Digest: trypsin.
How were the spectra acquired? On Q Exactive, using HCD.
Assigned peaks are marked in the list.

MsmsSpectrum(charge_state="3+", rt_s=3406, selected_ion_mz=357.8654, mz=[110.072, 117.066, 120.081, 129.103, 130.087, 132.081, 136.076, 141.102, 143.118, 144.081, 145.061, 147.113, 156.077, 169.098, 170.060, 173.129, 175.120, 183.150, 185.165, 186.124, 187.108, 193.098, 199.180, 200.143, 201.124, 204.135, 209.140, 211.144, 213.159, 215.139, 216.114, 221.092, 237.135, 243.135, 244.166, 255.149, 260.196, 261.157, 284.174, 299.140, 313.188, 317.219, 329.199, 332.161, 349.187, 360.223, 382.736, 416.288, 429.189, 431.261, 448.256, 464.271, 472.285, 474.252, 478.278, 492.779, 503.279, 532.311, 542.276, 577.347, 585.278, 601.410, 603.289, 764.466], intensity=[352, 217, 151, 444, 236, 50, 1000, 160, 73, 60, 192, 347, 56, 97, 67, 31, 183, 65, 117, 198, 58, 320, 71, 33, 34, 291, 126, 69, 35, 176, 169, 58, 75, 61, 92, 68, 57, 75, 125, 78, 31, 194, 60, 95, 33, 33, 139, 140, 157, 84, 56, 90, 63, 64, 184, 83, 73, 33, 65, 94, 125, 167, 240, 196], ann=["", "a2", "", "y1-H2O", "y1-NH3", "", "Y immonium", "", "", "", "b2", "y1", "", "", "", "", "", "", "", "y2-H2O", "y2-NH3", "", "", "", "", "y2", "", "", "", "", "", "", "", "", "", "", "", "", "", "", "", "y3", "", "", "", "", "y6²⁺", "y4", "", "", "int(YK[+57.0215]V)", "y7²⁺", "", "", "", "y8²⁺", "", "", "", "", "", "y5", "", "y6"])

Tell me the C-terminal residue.
Lysine [K].

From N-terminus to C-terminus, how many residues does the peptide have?
The peptide has 9 residues.

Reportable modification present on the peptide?
Yes (carbamidomethylation on K5).

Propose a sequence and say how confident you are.
SGYYK[+57.0215]VLGK - 90%

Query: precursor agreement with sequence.
The m/z calculates to 357.8660, so the error is -1.6 ppm.

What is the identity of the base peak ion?
At m/z 136.076: Y immonium, corresponding to the immonium ion of tyrosine.

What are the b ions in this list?
b2.

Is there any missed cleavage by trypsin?
There are none.